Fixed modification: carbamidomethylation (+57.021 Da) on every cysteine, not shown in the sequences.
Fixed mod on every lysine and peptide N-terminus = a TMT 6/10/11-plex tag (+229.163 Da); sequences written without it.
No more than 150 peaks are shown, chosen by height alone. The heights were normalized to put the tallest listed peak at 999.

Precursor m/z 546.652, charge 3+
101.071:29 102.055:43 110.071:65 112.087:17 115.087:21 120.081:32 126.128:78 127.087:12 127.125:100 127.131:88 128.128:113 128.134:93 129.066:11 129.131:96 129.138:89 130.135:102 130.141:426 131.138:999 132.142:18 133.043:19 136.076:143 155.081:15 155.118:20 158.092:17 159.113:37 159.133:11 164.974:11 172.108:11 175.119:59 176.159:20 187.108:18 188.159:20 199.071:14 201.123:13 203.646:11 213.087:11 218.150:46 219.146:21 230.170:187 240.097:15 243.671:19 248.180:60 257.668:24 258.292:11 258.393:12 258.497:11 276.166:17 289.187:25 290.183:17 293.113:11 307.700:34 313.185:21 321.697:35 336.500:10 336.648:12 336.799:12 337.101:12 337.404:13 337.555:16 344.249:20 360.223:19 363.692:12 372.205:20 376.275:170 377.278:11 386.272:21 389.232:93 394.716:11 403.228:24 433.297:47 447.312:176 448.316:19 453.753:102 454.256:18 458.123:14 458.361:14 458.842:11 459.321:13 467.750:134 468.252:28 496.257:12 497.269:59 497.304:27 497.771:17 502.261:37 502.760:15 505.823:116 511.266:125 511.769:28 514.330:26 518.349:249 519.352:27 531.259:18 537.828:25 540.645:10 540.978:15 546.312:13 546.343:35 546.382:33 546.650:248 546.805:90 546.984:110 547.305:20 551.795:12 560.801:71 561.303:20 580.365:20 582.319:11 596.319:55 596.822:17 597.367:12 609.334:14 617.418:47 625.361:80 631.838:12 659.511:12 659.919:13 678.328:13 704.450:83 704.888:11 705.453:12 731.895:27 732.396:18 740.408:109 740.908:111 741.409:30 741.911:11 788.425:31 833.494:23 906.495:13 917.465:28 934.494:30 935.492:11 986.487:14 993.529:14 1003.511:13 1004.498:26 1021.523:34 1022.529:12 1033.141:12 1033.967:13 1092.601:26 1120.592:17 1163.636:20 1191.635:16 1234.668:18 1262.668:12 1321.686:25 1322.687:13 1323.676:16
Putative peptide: RQQYESVAAK (confidence 0.99)
Modified residues: only the fixed ones
Chemical formula: C66[13C]8H122N18[15N]2O21
Calculated mass: 1636.9302 Da
Bond coverage: 9 of 9
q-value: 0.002
Species: Mus musculus
Precursor neutral mass: 1636.934 Da
Cleavage: one end was not made by the enzyme
Order not fixed by the main ion series: none
Annotated peaks: immonium Q = 101.071 | immonium E = 102.055 | immonium R-NH3 = 112.087 | reporter ion = 126.128 | reporter ion = 127.125 | reporter ion = 127.131 | reporter ion = 128.128 | reporter ion = 128.134 | reporter ion = 129.131 | reporter ion = 129.138 | reporter ion = 130.135 | reporter ion = 130.141 | reporter ion = 131.138 | reporter ion iso1 = 132.142 | immonium Y = 136.076 | internal-SV-CO = 159.113 | internal-SV = 187.108 | whole tag = 230.170 | b2++ = 257.668 | internal-YE = 293.113 | b3-NH3++ = 313.185 | b3++ = 321.697 | y1 = 376.275 | y1 iso1 = 377.278 | b1 = 386.272 | b4-NH3++ = 394.716 | b4++ = 403.228 | y2 = 447.312 | y2 iso1 = 448.316 | b5++ = 467.750 | b5++ iso1 = 468.252 | b2-NH3 = 497.304 | b6-H2O++ = 502.261 | b6-H2O++ iso1 = 502.760 | b6++ = 511.266 | b6++ iso1 = 511.769 | b2 = 514.330 | y3 = 518.349 | y3 iso1 = 519.352 | precursor-H2O+++ = 540.645 | precursor-NH3+++ = 540.978 | precursor+++ = 546.650 | precursor+++ iso1 = 546.984 | b7-H2O++ = 551.795 | b7++ = 560.801 | b7++ iso1 = 561.303 | b8++ = 596.319 | b8++ iso1 = 596.822 | y4 = 617.418 | b3-NH3 = 625.361 | b9++ = 631.838 | y5 = 704.450 | y5 iso1 = 705.453 | b4-NH3 = 788.425 | y6 = 833.494 | a5 = 906.495 | b5-NH3 = 917.465 | b5 = 934.494 | b5 iso1 = 935.492 | a6 = 993.529 | b6-H2O = 1003.511 | b6-NH3 = 1004.498 | b6 = 1021.523 | b6 iso1 = 1022.529 | a7 = 1092.601 | b7 = 1120.592 | a8 = 1163.636 | b8 = 1191.635 | y9-H2O = 1234.668 | b9 = 1262.668

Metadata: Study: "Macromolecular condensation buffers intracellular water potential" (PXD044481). Source species: Mus musculus. Sample details: material: primary lung fibroblasts; tmt channels: control, hypoosmotic, hyperosmotic, low temperature, high temperature (duplicates) mixed in one run. Digestion: trypsin. Spectra were acquired by HCD fragmentation; the instrument was Q Exactive.